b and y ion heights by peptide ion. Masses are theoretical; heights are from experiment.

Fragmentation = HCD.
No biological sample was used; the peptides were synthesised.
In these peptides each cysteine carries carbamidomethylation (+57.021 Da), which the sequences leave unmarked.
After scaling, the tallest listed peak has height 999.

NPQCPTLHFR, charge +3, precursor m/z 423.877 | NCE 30
- mz 175.119 intens 229 <y1>
- mz 212.103 intens 28 <b2>
- mz 230.127 intens 441 <y3++>
- mz 286.669 intens 111 <y4++>
- mz 322.187 intens 549 <y2>
- mz 337.193 intens 75 <y5++>
- mz 385.719 intens 896 <y6++>
- mz 459.246 intens 999 <y3>
- mz 465.734 intens 518 <y7++>
- mz 529.764 intens 16 <y8++>
- mz 572.330 intens 481 <y4>
- mz 578.290 intens 44 <y9++>
- mz 673.378 intens 240 <y5>
- mz 770.431 intens 609 <y6>
- mz 930.461 intens 114 <y7>

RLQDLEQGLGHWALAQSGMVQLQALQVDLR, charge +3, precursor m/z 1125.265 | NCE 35
- mz 175.119 intens 178 <y1>
- mz 288.203 intens 866 <y2>
- mz 398.251 intens 26 <b3>
- mz 403.230 intens 73 <y3>
- mz 502.298 intens 58 <y4>
- mz 513.278 intens 298 <b4>
- mz 624.328 intens 843 <b11++>
- mz 626.362 intens 53 <b5>
- mz 630.357 intens 125 <y5>
- mz 717.368 intens 447 <b12++>
- mz 743.441 intens 129 <y6>
- mz 752.886 intens 999 <b13++>
- mz 755.405 intens 157 <b6>
- mz 809.428 intens 340 <b14++>
- mz 814.478 intens 183 <y7>
- mz 844.947 intens 180 <b15++>
- mz 883.463 intens 96 <b7>
- mz 908.976 intens 111 <b16++>
- mz 940.485 intens 129 <b8>
- mz 942.537 intens 210 <y8>
- mz 952.492 intens 54 <b17++>
- mz 981.003 intens 93 <b18++>
- mz 1046.523 intens 52 <b19++>
- mz 1053.569 intens 237 <b9>
- mz 1055.621 intens 204 <y9>
- mz 1110.590 intens 408 <b10>
- mz 1183.679 intens 231 <y10>
- mz 1247.649 intens 235 <b11>
- mz 1282.748 intens 136 <y11>
- mz 1470.810 intens 144 <y13>
- mz 1557.842 intens 214 <y14>
- mz 1685.900 intens 101 <y15>
- mz 1688.887 intens 49 <b15>
- mz 1756.937 intens 128 <y16>

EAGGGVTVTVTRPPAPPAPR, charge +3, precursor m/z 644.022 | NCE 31
- mz 175.119 intens 5 <y1>
- mz 201.087 intens 44 <b2>
- mz 258.108 intens 7 <b3>
- mz 269.161 intens 9 <y5++>
- mz 272.172 intens 6 <y2>
- mz 315.130 intens 6 <b4>
- mz 401.732 intens 16 <y8++>
- mz 440.262 intens 6 <y4>
- mz 471.220 intens 14 <b6>
- mz 479.783 intens 20 <y9++>
- mz 530.307 intens 67 <y10++>
- mz 572.267 intens 5 <b7>
- mz 579.841 intens 99 <y11++>
- mz 608.352 intens 11 <y6>
- mz 630.365 intens 518 <y12++>
- mz 679.899 intens 312 <y13++>
- mz 705.404 intens 11 <y7>
- mz 730.423 intens 999 <y14++>
- mz 779.957 intens 106 <y15++>
- mz 802.457 intens 82 <y8>
- mz 808.468 intens 99 <y16++>
- mz 836.978 intens 80 <y17++>
- mz 865.489 intens 320 <y18++>
- mz 901.008 intens 20 <y19++>

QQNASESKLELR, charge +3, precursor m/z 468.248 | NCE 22
- mz 175.119 intens 39 <y1>
- mz 257.124 intens 60 <b2>
- mz 265.668 intens 22 <y4++>
- mz 288.203 intens 80 <y2>
- mz 329.716 intens 28 <y5++>
- mz 373.232 intens 383 <y6++>
- mz 417.246 intens 148 <y3>
- mz 437.753 intens 156 <y7++>
- mz 481.269 intens 999 <y8++>
- mz 516.788 intens 524 <y9++>
- mz 530.330 intens 255 <y4>
- mz 573.809 intens 945 <y10++>
- mz 637.839 intens 115 <y11++>
- mz 658.279 intens 30 <b6>

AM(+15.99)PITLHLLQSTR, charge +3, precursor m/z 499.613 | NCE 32
- mz 175.119 intens 83 <y1>
- mz 219.080 intens 182 <b2>
- mz 246.132 intens 7 <y4++>
- mz 276.167 intens 16 <y2>
- mz 302.674 intens 7 <y5++>
- mz 363.199 intens 73 <y3>
- mz 427.746 intens 227 <y7++>
- mz 484.288 intens 52 <y8++>
- mz 491.257 intens 173 <y4>
- mz 534.812 intens 267 <y9++>
- mz 591.354 intens 132 <y10++>
- mz 604.341 intens 281 <y5>
- mz 639.880 intens 999 <y11++>
- mz 717.425 intens 306 <y6>
- mz 854.484 intens 383 <y7>
- mz 967.568 intens 116 <y8>
- mz 1068.616 intens 256 <y9>
- mz 1181.700 intens 26 <y10>